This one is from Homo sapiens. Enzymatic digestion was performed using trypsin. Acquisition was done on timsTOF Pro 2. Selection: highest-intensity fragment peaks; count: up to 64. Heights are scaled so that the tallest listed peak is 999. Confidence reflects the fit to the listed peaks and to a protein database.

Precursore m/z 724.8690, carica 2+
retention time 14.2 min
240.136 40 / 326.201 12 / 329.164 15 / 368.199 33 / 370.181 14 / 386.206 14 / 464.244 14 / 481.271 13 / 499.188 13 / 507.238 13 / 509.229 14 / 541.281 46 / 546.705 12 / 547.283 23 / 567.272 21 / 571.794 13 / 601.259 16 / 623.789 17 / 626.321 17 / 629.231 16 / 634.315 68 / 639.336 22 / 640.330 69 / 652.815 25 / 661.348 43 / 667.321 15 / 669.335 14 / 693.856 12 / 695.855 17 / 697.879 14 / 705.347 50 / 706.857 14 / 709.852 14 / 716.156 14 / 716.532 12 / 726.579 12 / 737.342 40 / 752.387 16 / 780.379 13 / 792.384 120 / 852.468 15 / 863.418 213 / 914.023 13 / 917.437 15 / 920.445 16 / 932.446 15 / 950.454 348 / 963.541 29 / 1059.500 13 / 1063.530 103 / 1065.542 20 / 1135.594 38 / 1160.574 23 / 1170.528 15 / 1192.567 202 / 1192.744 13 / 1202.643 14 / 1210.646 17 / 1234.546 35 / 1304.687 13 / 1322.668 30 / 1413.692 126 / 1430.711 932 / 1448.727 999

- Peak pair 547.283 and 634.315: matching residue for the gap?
  Gap 87.032: serine (S), residue mass 87.032.

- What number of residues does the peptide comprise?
  Its length is 14 residues.

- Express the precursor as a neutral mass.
  The m/z less the proton mass (1.00728), all multiplied by 2, is 1447.723 Da.

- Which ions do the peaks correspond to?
  b2-17 240.136; b3-18 368.199; b3 386.206; b4-18 481.271; y5 547.283; y6 634.315; b6-18 639.336; b6-17 640.330; y7 705.347; y8 792.384; y9 863.418; y10-18 932.446; y10 950.454; b11-17 1059.500; y11 1063.530; y12 1192.567; p 1448.727

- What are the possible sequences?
  * QKELSASASSSTPR	99%